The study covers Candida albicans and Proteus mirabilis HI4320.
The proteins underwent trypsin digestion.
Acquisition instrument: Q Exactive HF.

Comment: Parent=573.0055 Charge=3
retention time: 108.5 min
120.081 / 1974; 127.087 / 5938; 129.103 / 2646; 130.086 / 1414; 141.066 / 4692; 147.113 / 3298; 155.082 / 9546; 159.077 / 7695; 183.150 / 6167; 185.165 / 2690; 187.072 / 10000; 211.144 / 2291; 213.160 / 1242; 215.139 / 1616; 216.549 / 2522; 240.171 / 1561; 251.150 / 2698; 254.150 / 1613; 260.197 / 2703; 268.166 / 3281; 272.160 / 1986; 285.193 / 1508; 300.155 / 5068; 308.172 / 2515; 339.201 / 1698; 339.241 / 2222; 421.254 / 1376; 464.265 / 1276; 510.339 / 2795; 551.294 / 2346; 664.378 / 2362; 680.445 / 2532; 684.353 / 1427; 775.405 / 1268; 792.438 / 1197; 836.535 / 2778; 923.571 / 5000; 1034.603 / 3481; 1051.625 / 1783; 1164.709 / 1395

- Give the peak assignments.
  187.072 b_2
155.082 int(GP)
159.077 a_2
183.150 int(PL-CO)
127.087 int(GP-CO)
300.155 b_3
923.571 y_9
1034.603 y_10-NH3
147.113 y_1
268.166 int(GPL)
510.339 y_4
836.535 y_8
260.197 y_2
251.150 int(LH)
185.165 int(IV-CO)
129.103 y_1-H2O
680.445 y_6
308.172 int(GLH)
211.144 int(PL)
272.160 a_3
1051.625 y_10
339.201 int(PLQ)
254.150 int(VGP)
130.086 y_1-NH3
1164.709 y_11
421.254 int(GLHI)
213.160 int(IV)

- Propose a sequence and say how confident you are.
  1. GEIVGPLQSGVGLHIIK (prob. 99%)

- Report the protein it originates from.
  Chaperone SurA (surA, B4F2I0, Proteus mirabilis), residues 257 to 273.

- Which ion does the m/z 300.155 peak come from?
  The annotation at m/z 300.155 is b_3, which stands for the first 3 residues (GEI), charge 1+.

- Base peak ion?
  m/z 187.072 is b_2: the first 2 residues (GE), charge 1+.